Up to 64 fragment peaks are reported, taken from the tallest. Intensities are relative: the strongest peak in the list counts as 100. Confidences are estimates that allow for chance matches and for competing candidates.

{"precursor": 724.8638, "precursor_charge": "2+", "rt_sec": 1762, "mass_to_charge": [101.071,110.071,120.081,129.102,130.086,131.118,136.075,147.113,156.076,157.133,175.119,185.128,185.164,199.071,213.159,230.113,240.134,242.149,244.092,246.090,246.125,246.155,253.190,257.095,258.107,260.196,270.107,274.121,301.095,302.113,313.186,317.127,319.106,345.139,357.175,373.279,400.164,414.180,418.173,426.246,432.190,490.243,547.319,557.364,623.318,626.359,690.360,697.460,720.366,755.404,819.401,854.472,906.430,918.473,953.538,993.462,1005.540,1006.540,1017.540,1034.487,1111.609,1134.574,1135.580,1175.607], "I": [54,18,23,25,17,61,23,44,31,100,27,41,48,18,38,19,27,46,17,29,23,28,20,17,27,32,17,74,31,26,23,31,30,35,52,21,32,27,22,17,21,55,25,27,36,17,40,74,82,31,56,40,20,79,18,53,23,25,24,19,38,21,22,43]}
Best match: IC(cam)GTVVESLPM(ox)AR
Reliability: 99%
Formula: C60H105N17O20S2
Theoretical neutral mass: 1447.7163 Da
Bond coverage: 8 of 12
Taxon: Arabidopsis thaliana
Fragment assignments:
y8	918.473
b2	274.121
y7	819.401
y4	490.243
y11	1175.607
y6	690.360
y8-CH4SO	854.472
y11-CH4SO	1111.609
C(cam)GT-H2O internal	301.095
y7-CH4SO	755.404
C(cam)GT internal	319.106
y2	246.155
y1	175.119
b4-H2O	414.180
y9	1017.540
a2	246.125
C(cam)GTV internal	418.173
b4	432.190
y9-CH4SO	953.538
y6-CH4SO	626.359
y4-CH4SO	426.246
Probably mixed in: AIQESSC(cam)NALLLK, 2+, precursor 723.89. Ions: y1 147.113, b2 185.128, y2 260.196, b3 313.186, y3 373.279, y9 1005.540, y10 1134.574

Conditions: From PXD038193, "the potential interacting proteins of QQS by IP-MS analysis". The sample was taken from Arabidopsis thaliana. Sample conditions: material: anthers; time: flower stage 12-15; genotype: wild type; extract: anti-FLAG immunoprecipitation. Digest: trypsin. Instrument and fragmentation method: LTQ, HCD.